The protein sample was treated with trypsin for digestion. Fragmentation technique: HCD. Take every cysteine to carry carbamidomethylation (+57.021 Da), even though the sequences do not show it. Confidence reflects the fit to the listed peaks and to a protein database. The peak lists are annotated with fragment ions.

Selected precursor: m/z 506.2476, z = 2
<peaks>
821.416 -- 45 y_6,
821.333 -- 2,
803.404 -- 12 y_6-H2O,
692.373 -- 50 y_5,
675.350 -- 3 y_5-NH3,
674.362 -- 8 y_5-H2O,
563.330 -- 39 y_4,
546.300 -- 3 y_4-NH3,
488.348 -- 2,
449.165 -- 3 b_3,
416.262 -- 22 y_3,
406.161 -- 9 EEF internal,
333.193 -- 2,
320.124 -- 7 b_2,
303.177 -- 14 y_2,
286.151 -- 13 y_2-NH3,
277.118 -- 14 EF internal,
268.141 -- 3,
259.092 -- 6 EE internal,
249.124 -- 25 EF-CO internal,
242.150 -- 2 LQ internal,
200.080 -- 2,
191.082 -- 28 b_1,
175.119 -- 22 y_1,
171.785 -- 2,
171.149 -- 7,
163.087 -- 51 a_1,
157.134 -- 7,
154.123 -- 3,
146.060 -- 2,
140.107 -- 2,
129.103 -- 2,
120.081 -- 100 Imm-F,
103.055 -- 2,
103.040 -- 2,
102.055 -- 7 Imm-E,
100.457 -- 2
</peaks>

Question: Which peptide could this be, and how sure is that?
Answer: (+43.01)-FEEFLQR [85%]